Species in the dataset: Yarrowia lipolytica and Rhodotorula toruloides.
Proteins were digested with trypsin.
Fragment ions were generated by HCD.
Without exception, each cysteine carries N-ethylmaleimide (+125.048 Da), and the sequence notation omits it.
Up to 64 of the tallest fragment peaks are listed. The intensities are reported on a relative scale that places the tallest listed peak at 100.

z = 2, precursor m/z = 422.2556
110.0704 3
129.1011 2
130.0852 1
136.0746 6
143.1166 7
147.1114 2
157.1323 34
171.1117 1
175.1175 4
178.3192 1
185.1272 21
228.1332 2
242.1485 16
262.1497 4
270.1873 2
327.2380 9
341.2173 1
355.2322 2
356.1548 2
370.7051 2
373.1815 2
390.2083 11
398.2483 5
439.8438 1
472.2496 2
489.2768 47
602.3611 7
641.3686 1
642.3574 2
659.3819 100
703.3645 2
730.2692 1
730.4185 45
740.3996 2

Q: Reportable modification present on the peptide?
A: No, none.

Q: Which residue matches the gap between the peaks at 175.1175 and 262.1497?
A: That is a gap of 87.0322, so it matches serine (S) (residue mass 87.0320).

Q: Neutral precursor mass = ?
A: 842.497 Da, obtained as 2 × (m/z − 1.00728).

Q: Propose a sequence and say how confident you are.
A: LAGIVQSR
Certainty: confident, 99%

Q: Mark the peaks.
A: 175.12 (y1), 262.15 (y2), 390.21 (y3), 489.28 (y4), 602.36 (y5), 659.38 (y6), 730.42 (y7), 185.13 (b2), 242.15 (b3), 355.23 (b4), 373.18 (y3-NH3), 472.25 (y4-NH3), 641.37 (y6-H2O), 642.36 (y6-NH3), 157.13 (a2), 327.24 (a4), 143.12 (int GI-CO), 171.11 (int GI), 228.13 (int VQ), 341.22 (int IVQ)

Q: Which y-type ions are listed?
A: y1, y2, y3, y4, y5, y6 and y7.

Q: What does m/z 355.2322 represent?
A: Identity of m/z 355.2322: b4 - the first 4 residues (LAGI), charge 1+.

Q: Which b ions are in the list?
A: b2, b3 and b4.

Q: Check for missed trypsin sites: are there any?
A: Count: 0.